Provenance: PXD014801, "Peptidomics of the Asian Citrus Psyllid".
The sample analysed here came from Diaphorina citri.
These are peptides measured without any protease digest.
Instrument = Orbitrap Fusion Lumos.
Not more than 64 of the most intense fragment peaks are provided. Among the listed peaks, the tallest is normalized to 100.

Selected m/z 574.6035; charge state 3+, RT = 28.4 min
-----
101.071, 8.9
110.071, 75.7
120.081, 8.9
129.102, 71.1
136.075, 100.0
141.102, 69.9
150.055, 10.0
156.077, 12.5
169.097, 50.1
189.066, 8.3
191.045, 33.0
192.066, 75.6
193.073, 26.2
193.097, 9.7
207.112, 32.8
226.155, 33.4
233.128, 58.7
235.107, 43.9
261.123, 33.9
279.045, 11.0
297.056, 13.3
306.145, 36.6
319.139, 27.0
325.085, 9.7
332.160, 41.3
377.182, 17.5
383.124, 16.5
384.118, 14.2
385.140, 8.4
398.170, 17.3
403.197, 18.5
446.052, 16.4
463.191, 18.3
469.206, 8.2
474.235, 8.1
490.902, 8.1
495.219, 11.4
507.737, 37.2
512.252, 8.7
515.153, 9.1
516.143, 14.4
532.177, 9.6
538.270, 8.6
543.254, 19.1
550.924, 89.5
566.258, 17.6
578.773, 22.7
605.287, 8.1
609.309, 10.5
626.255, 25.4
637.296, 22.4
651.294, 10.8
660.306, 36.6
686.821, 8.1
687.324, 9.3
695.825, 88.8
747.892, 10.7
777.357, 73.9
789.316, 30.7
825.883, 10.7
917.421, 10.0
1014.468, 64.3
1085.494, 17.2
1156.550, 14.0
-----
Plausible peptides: {"APYAYAAPKYYGSHY": "99%"}
Modifications: none
Molecular formula: C84H108N18O22
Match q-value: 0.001
Measured neutral mass: 1720.789 Da
Order not fixed by the main ion series: G12-S13, H14-Y15
Fragment matches:
-----
101.071, 8.9 none
110.071, 75.7 Imm-H
120.081, 8.9 none
129.102, 71.1 none
136.075, 100.0 Imm-Y
141.102, 69.9 a2
150.055, 10.0 none
156.077, 12.5 none
169.097, 50.1 b2
189.066, 8.3 none
191.045, 33.0 none
192.066, 75.6 none
193.073, 26.2 none
193.097, 9.7 none
207.112, 32.8 int. YA-CO
226.155, 33.4 int. PK
233.128, 58.7 int. PY-CO
235.107, 43.9 int. YA
261.123, 33.9 int. PY
279.045, 11.0 none
297.056, 13.3 none
306.145, 36.6 int. AYA
319.139, 27.0 y2
325.085, 9.7 none
332.160, 41.3 b3
377.182, 17.5 int. AYAA
383.124, 16.5 none
384.118, 14.2 none
385.140, 8.4 none
398.170, 17.3 int. YAY
403.197, 18.5 b4
446.052, 16.4 none
463.191, 18.3 y4
469.206, 8.2 int. YAYA
474.235, 8.1 none
490.902, 8.1 none
495.219, 11.4 none
507.737, 37.2 y8++
512.252, 8.7 int. KYYG
515.153, 9.1 none
516.143, 14.4 none
532.177, 9.6 none
538.270, 8.6 none
543.254, 19.1 y9++
550.924, 89.5 y14+++
566.258, 17.6 b5
578.773, 22.7 y10++
605.287, 8.1 none
609.309, 10.5 none
626.255, 25.4 y5
637.296, 22.4 b6
651.294, 10.8 y11-H2O++
660.306, 36.6 y11++
686.821, 8.1 y12-H2O++
687.324, 9.3 y12-H2O++ iso1
695.825, 88.8 y12++
747.892, 10.7 none
777.357, 73.9 y13++
789.316, 30.7 y6
825.883, 10.7 y14++
917.421, 10.0 y7
1014.468, 64.3 y8
1085.494, 17.2 y9
1156.550, 14.0 y10
-----